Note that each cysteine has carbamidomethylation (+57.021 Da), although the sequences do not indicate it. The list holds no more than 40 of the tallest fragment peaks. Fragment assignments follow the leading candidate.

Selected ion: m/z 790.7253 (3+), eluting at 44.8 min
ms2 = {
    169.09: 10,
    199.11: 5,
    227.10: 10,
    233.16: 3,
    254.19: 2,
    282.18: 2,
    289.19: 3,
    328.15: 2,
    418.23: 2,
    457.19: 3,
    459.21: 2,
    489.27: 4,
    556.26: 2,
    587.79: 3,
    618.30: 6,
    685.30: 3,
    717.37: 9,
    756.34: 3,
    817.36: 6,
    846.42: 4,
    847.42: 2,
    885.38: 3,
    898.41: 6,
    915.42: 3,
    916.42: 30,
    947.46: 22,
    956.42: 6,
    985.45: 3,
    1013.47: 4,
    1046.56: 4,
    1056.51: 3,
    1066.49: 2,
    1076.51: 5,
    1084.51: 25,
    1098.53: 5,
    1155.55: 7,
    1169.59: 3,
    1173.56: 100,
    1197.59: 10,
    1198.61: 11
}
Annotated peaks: y3 (289.19); y4 (418.23); y5 (489.27); y6 (618.30); y7 (717.37); y8 (846.42); y9 (947.46); y10 (1076.51); y11 (1173.56); b7 (817.36); b8 (916.42); b9 (1013.47); b10 (1084.51); b11 (1197.59); y11-H2O (1155.55); b8-H2O (898.41); b10-H2O (1066.49); a10 (1056.51); int PE-CO (199.11); int PE (227.10); int PAI (282.18); int PET (328.15); int PETE (457.19); int PETEV (556.26); int PETEVE (685.30); b11 13C (1198.61)
Shortlist:
- AEEKTEEVPAIPETEVEAEAAK (secure)
Formula: C101H164N24O41 | Theoretical neutral mass: 2369.1486 Da | Error: +2.3 ppm | Cleavages seen: 13 of 21 | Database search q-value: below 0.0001 | Protein match: PH domain-containing protein (SMACR_00211, A0A8S9A1B3) | Position in protein: 473-494 | Protein's organism: Sordaria macrospora | Precursor neutral mass: 2369.154 Da | Order not fixed by the main ion series: A1-E7, A20-K22

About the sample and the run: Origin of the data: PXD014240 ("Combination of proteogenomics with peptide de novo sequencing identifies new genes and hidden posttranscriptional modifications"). The sample comes from Sordaria macrospora. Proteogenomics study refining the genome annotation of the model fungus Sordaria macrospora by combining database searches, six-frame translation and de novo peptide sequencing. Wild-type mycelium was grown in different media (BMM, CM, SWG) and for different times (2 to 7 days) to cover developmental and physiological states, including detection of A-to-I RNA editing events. Recorded for this sample: strain: R19027 (wild type); genotype: wild type; genome: PRJNA391581; material: mycelium; time: 7 days; medium: BMM liquid medium; method: trypsin digestion, pH 8. Proteins were subjected to digestion with trypsin.